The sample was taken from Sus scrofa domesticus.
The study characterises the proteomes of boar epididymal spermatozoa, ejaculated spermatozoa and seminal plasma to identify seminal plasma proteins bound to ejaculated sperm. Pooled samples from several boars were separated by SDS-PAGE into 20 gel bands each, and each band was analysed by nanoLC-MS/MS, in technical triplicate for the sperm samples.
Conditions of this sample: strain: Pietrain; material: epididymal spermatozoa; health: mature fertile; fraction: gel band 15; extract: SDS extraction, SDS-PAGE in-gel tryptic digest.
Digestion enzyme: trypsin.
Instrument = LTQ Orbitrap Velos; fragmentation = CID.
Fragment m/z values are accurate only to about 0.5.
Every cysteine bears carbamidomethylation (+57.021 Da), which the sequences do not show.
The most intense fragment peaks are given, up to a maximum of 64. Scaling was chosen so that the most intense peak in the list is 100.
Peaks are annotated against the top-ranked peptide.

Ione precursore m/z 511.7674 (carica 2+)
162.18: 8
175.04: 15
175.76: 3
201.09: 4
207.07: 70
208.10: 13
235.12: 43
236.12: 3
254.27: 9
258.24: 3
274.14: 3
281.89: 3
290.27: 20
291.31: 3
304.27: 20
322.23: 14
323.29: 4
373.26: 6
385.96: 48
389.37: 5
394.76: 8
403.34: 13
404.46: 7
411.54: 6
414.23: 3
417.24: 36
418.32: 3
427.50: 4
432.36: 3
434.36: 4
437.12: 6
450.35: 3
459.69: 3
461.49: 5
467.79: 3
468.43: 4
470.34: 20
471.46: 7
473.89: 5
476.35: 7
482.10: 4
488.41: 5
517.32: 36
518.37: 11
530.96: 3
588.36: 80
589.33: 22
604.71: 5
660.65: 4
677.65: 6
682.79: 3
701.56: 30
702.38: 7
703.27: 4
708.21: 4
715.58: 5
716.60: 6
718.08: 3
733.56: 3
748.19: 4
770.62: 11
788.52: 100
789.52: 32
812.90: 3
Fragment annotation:
ion	m/z
y1	175.04
y2	290.27
y3	403.34
y4	517.32
y5	588.36
y6	701.56
y7	788.52
b2	235.12
b3	322.23
b7	733.56
y7-H2O^2	385.96
b3-H2O	304.27
b4-H2O	417.24
b5-H2O	488.41
a2	207.07
b4-H2O 13C	418.32
y4 13C	518.37
y5 13C	589.33
y6 13C	702.38
y7 13C	789.52
Hits:
1) SFSLANLDR	99%
Modified residues: none | Elemental formula: C44H71N13O15 | Error: +1.0 ppm | Explained intensity: 72% | Bonds covered: 7 of 8 | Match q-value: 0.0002 | Measured neutral mass: 1021.520 Da | Order taken from the database: S1-F2